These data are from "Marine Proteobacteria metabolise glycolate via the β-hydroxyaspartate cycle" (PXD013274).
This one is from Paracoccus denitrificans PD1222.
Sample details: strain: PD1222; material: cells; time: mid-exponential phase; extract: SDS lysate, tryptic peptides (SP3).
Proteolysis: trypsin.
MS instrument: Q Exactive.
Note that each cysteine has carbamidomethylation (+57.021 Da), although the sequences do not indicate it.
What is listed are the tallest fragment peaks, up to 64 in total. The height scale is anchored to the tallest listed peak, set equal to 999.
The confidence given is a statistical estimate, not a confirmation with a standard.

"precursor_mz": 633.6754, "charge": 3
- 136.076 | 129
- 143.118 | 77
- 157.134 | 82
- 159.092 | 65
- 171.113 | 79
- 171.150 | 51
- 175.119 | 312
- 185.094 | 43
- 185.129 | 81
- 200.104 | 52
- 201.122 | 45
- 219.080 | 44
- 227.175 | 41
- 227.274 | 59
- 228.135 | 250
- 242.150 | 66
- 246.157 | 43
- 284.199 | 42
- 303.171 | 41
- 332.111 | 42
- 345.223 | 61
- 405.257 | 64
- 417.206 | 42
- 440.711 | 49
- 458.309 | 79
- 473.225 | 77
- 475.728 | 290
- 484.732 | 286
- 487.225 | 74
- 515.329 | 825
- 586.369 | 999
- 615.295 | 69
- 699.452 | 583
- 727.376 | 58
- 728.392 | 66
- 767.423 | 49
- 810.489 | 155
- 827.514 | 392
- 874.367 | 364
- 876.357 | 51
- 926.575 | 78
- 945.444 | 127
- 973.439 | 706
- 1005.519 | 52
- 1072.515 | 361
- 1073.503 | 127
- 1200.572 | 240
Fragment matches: y1 (175.12); y2 (246.16); y3 (345.22); y4 (458.31); y5 (515.33); y6 (586.37); y7 (699.45); y8 (827.51); y9 (926.58); b8 (874.37); b9 (973.44); b9++ (487.23); b10 (1072.52); b11 (1200.57); y8-NH3 (810.49); a2 (219.08); a9 (945.44); internal-AV-CO (143.12); internal-LA-CO (157.13); internal-AV (171.11); internal-LA (185.13); internal-VQ (228.14); internal-QI (242.15); internal-LAV (284.20)
Sequences that fit:
  MDDGRDLAVVQIAGLVAR [confident, 99%]
Mods: none | Chemical formula: C80H139N25O26S | Monoisotopic mass: 1898.0044 Da | Matched intensity: 77% | Backbone bonds with an ion: 10 of 17 | Protein: Phosphatidylserine decarboxylase proenzyme (psd, A1BB59) | Position in protein: 146-163 | Organism: Paracoccus denitrificans